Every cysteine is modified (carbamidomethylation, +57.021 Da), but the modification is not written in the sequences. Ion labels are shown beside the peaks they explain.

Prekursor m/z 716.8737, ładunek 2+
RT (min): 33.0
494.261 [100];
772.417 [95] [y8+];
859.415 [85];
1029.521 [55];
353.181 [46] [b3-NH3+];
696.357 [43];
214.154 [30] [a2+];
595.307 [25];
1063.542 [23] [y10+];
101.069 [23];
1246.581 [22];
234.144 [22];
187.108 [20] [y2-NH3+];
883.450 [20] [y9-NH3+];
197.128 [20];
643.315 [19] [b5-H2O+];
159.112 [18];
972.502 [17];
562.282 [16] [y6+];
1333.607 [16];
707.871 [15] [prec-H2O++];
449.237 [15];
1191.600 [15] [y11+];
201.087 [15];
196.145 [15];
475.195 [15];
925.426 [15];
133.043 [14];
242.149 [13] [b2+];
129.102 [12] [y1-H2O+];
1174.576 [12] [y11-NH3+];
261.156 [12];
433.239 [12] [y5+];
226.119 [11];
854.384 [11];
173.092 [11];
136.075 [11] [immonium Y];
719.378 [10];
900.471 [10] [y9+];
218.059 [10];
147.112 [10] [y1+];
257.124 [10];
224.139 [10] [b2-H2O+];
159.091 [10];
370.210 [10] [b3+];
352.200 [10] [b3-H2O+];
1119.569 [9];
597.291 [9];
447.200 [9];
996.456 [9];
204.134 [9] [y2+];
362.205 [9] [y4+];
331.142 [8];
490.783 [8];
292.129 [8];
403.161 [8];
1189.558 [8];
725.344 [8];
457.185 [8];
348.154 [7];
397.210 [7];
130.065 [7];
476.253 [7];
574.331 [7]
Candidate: QIQYQPIEASAGK
Probability: 0.99
Mods: none
Molecular formula: C63H101N17O21
Calculated mass: 1431.7358 Da
Mass error: -2.1 ppm
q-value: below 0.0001
Protein: Signal peptide peptidase (SMACR_01271, A0A8S8ZSA4)
Protein positions: 360-372
Observed mass: 1431.733 Da
Apparently also in the isolation window: VSGCGLYTTPYSK/2 at m/z 716.84, with 234.144 y2+, 397.210 y3+, 494.261 y4+, 595.307 y5+, 696.357 y6+, 859.415 y7+, 972.502 y8+, 1029.521 y9+, 1189.558 y10+, 1246.581 y11+, 1333.607 y12+

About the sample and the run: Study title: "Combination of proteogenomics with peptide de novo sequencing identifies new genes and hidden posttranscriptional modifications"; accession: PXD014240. The sample comes from Sordaria macrospora. Digestion protease: trypsin.